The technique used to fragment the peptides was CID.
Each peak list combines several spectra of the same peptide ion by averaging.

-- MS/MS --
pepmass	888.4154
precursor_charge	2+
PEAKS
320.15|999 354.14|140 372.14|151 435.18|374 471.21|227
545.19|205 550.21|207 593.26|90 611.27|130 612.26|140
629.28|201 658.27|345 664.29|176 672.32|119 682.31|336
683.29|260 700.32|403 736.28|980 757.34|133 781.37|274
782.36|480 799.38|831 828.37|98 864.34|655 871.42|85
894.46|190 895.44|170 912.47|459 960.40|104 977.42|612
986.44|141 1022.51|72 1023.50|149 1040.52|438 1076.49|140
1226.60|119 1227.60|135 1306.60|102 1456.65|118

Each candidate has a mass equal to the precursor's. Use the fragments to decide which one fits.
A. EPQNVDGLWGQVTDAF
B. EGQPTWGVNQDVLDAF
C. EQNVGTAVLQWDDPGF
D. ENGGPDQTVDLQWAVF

Answer: C
The counts of b and y ions that match are 1 for A, 0 for B, 16 for C and 0 for D.

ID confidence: confident, 99%
Fragment annotation:
- 320.15: y3
- 354.14: b3-H2O
- 372.14: b3
- 435.18: y4
- 471.21: b4
- 545.19: internal QWDD
- 550.21: y5
- 611.27: b6-H2O
- 612.26: b6-NH3
- 629.28: b6
- 672.32: a7
- 682.31: b7-H2O
- 683.29: b7-NH3
- 700.32: b7
- 736.28: y6
- 781.37: b8-H2O
- 782.36: b8-NH3
- 799.38: b8
- 864.34: y7
- 894.46: b9-H2O
- 895.44: b9-NH3
- 912.47: b9
- 960.40: y8-NH3
- 977.42: y8
- 1022.51: b10-H2O
- 1023.50: b10-NH3
- 1040.52: b10
- 1076.49: y9
- 1226.60: b11
- 1227.60: b11 M+1
- 1456.65: b13